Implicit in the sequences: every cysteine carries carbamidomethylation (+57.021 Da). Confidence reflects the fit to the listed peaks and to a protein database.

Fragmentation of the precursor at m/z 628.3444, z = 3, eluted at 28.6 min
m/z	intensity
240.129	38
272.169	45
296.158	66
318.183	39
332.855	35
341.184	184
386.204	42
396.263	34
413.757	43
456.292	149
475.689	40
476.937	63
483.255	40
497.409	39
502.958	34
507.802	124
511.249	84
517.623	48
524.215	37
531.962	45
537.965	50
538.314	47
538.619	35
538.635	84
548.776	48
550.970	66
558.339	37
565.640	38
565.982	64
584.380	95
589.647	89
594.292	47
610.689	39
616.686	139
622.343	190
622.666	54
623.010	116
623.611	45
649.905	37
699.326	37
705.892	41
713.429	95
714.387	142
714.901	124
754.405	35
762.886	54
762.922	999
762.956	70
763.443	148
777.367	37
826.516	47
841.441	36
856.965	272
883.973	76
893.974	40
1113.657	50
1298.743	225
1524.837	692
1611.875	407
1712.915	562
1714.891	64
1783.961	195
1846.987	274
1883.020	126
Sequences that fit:
#1 VATSPEGQVTSIEKPLAR - 0.99
PTMs: none
Calculated mass: 1882.0160 Da
Matched intensity: 68%
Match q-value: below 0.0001
Source protein: Uncharacterized protein (CCNA_00478, A0A0H3C6Y3)
Residues: 148-165
Species: Caulobacter vibrioides
Observed mass: 1882.011 Da
Residues whose order the peaks leave open: G7-Q8, T10-S11, L16-R18
What each peak is:
762.922 y14++
1524.837 y14
1712.915 y16
1611.875 y15
856.965 y16++
1298.743 y12
1783.961 y17
622.343 precursor-H2O+++
341.184 b4-H2O
456.292 y4
714.387 y13++
1883.020 precursor
507.802 y9++
584.380 y5
713.429 y6
511.249 int PEGQV
883.973 y17-NH3++
622.666 precursor-NH3+++
762.886 b15++
1113.657 y10
537.965 y15+++
826.516 y7
413.757 y7++
386.204 int GQVT
705.892 y13-NH3++
754.405 y14-NH3++

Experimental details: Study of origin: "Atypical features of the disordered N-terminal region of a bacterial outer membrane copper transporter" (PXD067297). The sample derives from Caulobacter vibrioides NA1000. Experimental condition: strain: NA1000; medium: PYE. The digestion used trypsin. Instrument for these spectra: timsTOF Pro.